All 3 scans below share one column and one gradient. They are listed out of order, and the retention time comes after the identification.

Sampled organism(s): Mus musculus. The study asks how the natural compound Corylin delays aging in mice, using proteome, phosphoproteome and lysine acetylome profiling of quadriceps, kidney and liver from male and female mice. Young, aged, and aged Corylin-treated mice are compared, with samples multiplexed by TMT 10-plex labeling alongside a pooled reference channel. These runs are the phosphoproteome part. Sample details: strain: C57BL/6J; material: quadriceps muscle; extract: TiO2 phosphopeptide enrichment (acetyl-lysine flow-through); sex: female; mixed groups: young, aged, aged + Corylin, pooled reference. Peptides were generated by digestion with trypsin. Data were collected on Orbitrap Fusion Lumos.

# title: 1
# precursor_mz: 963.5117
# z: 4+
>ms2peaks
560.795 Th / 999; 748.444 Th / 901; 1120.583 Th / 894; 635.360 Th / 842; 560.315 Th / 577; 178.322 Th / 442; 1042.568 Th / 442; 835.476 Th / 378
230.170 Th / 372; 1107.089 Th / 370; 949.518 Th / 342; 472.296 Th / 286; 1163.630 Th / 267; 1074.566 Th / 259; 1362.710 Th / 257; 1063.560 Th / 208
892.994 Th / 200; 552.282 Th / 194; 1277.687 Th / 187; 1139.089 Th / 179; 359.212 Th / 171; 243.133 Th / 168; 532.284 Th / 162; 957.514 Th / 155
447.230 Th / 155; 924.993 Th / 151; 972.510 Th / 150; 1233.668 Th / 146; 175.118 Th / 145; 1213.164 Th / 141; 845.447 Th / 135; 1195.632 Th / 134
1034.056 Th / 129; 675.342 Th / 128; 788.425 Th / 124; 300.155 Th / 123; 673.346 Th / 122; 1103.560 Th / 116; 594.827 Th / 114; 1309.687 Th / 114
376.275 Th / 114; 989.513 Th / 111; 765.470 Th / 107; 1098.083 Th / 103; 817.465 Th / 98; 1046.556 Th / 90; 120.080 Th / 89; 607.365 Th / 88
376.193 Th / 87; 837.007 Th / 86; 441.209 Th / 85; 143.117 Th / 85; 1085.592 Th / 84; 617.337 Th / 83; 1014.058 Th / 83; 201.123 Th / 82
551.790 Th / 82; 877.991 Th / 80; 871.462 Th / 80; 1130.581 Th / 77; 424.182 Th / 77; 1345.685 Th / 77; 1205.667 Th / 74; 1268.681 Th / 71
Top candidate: (+229.16)-ELYLSNNGIEVIEGLENNNK(+229.16)LTM(+15.99)LDIASNR, 99%
Labelled peaks: 175.12 -> y1+ | 201.12 -> int. LS | 230.17 -> whole tag | 243.13 -> int. IE | 300.16 -> int. GIE | 359.21 -> b1+ | 376.19 -> y3+ | 447.23 -> y4+ | 472.30 -> b2+ | 560.32 -> y5+ | 607.37 -> a3+ | 635.36 -> b3+ | 675.34 -> y6+ | 748.44 -> b4+ | 788.43 -> y7+ | 817.47 -> b5-H2O+ | 835.48 -> b5+ | 871.46 -> y8-CH4SO+ | 892.99 -> y14-CH4SO++ | 924.99 -> y14++ | 949.52 -> b6+ | 957.51 -> y15-CH4SO++ | 972.51 -> y9-CH4SO+ | 989.51 -> y15++ | 1042.57 -> y17-CH4SO++ | 1063.56 -> b7+ | 1074.57 -> y17++ | 1085.59 -> y10-CH4SO+ | 1103.56 -> b8-NH3+ | 1107.09 -> y18-CH4SO++ | 1120.58 -> b8+ | 1130.58 -> y18-NH3++ | 1139.09 -> y18++ | 1163.63 -> y19-CH4SO++ | 1195.63 -> y19++ | 1205.67 -> a9+ | 1233.67 -> b9+ | 1277.69 -> y21-CH4SO++ | 1309.69 -> y21++ | 1345.69 -> b10-NH3+ | 1362.71 -> b10+
tR = 78.9 min

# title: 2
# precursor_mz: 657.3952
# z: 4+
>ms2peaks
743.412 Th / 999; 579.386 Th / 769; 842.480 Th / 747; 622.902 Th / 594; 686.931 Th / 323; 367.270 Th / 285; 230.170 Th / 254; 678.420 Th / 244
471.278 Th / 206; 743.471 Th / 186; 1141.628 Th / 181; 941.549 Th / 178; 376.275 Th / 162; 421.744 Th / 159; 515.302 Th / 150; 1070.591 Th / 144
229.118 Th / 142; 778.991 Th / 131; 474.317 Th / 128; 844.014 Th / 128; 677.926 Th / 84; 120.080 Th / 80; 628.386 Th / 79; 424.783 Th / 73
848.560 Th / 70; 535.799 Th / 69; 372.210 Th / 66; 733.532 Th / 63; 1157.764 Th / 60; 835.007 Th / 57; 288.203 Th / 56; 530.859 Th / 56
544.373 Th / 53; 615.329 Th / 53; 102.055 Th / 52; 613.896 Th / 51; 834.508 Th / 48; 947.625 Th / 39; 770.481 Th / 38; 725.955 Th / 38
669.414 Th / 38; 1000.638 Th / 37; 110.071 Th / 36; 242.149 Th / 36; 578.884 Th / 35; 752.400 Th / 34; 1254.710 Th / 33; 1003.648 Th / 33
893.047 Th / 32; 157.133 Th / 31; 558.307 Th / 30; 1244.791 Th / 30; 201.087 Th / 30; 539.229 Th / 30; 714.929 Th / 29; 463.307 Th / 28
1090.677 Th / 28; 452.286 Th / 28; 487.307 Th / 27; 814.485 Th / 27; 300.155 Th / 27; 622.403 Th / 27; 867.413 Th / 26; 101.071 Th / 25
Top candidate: (+229.16)-DGLLDVVEALQSPLVDK(+229.16)K(+229.16), 99%
Labelled peaks: 101.07 -> immonium Q | 102.06 -> immonium E | 201.09 -> int. EA | 229.12 -> int. LD | 230.17 -> whole tag | 242.15 -> int. LQ | 300.16 -> int. VEA | 367.27 -> y2++ | 376.28 -> y1+ | 424.78 -> y3++ | 474.32 -> y4++ | 487.31 -> a3+ | 515.30 -> b3+ | 530.86 -> y5++ | 579.39 -> y6++ | 613.90 -> y7-H2O++ | 622.90 -> y7++ | 628.39 -> b4+ | 677.93 -> y8-H2O++ | 678.42 -> y8-NH3++ | 686.93 -> y8++ | 733.53 -> y2+ | 743.41 -> b5+ | 743.47 -> y9++ | 770.48 -> y10-NH3++ | 778.99 -> y10++ | 814.49 -> a6+ | 834.51 -> y11-H2O++ | 835.01 -> y11-NH3++ | 842.48 -> b6+ | 848.56 -> y3+ | 893.05 -> y12++ | 941.55 -> b7+ | 947.63 -> y4+ | 1070.59 -> b8+ | 1141.63 -> b9+ | 1157.76 -> y6+ | 1244.79 -> y7+ | 1254.71 -> b10+
tR = 82.2 min

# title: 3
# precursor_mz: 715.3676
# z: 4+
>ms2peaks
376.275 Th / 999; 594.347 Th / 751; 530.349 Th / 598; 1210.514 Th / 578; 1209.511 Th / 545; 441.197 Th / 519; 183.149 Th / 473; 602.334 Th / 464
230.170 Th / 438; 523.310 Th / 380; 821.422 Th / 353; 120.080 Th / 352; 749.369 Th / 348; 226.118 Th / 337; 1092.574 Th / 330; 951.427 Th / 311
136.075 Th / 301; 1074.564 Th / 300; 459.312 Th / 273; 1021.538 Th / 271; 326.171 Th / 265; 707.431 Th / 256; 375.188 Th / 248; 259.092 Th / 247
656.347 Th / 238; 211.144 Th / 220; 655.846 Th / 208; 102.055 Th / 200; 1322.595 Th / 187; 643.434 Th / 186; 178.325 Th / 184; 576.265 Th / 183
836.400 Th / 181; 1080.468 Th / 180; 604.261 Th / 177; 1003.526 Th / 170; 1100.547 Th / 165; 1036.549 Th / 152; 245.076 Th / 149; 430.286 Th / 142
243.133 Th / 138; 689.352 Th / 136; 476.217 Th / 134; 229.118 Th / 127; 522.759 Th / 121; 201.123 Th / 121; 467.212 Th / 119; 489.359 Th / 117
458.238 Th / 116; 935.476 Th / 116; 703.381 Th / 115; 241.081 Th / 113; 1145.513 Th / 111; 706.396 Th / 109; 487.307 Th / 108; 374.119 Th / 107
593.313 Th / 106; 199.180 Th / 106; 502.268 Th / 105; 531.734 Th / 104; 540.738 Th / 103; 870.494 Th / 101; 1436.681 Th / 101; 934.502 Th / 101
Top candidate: (+229.16)-SLGDM(+15.99)SDEELLLPIDDYLAM(+15.99)K(+229.16), 99%
Labelled peaks: 102.06 -> immonium E | 136.08 -> immonium Y | 230.17 -> whole tag | 326.17 -> int. PID | 374.12 -> int. DEE | 376.28 -> y1+ | 430.29 -> b2+ | 441.20 -> int. PIDD | 459.31 -> a3+ | 487.31 -> b3+ | 523.31 -> y2+ | 530.35 -> y3-CH4SO+ | 594.35 -> y3+ | 602.33 -> b4+ | 604.26 -> int. PIDDY | 643.43 -> y4-CH4SO+ | 655.85 -> y9++ | 656.35 -> y9++ isotope | 703.38 -> y10-H2O++ | 707.43 -> y4+ | 749.37 -> b5+ | 836.40 -> b6+ | 870.49 -> y5+ | 951.43 -> b7+ | 1036.55 -> y7-CH4SO+ | 1080.47 -> b8+ | 1100.55 -> y7+ | 1145.51 -> b9-CH4SO+ | 1209.51 -> b9+ | 1210.51 -> b9+ isotope | 1322.60 -> b10+
tR = 80.1 min